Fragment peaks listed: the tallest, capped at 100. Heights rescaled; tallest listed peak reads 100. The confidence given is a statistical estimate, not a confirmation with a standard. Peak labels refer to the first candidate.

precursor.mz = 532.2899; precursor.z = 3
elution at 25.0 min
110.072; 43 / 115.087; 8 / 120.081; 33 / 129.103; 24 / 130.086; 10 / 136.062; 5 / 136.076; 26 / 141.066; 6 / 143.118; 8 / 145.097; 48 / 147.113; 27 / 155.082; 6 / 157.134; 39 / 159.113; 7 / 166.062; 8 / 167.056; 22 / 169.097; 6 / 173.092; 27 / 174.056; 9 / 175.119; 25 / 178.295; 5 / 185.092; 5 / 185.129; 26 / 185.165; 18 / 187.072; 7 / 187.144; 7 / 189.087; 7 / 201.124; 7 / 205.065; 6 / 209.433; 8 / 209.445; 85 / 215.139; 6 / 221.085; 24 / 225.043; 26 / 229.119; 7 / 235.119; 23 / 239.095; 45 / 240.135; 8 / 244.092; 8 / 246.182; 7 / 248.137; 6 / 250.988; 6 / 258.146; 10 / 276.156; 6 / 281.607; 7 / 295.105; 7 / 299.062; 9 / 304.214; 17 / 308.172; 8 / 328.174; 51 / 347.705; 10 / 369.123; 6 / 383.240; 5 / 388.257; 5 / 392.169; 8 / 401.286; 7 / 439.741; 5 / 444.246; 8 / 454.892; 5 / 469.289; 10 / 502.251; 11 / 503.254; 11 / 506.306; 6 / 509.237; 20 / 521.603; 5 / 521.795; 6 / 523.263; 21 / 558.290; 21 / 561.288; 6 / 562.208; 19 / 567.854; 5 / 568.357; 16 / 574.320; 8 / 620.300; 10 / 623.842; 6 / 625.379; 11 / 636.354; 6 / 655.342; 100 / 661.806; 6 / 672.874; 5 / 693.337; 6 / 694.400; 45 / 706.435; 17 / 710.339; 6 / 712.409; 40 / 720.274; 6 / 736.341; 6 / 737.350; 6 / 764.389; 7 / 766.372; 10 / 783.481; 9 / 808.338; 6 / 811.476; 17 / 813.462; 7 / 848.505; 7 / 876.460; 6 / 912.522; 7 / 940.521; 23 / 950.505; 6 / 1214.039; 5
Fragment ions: 147.11 [y1 +K]; 276.16 [y2 +E]; 444.25 [y4 +PA]; 558.29 [y6 +GG]; 655.34 [y7 +P]; 328.17 [y7^2]; 469.29 [b5]; 568.36 [b6 +V]; 625.38 [b7 +G]; 712.41 [b8 +S]; 811.48 [b9 +V]; 940.52 [b10 +E]; 129.10 [y1-H2O]; 130.09 [y1-NH3]; 258.15 [y2-H2O]; 766.37 [y8-H2O]; 694.40 [b8-H2O]; 347.71 [b8-H2O^2]; 783.48 [a9]; 912.52 [a10]; 509.24 [PGGPAE internal]
Sequence: ARGALVGSVEPGGPAEK [near certain, 99%]
Formula: C68H115N21O23
Error: +0.3 ppm
Cleavages seen: 10 of 16
Protein: Probable periplasmic serine endoprotease DegP-like (H16_A2560, Q0K8M8)
Neutral mass: 1593.848 Da
Stretches of unproven order: A1-L5, P14-A15

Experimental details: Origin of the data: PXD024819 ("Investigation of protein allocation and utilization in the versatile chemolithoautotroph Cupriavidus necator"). Biological source: Cupriavidus necator H16. The digest was prepared with trypsin. Fragmentation by HCD; spectra measured on Q Exactive HF.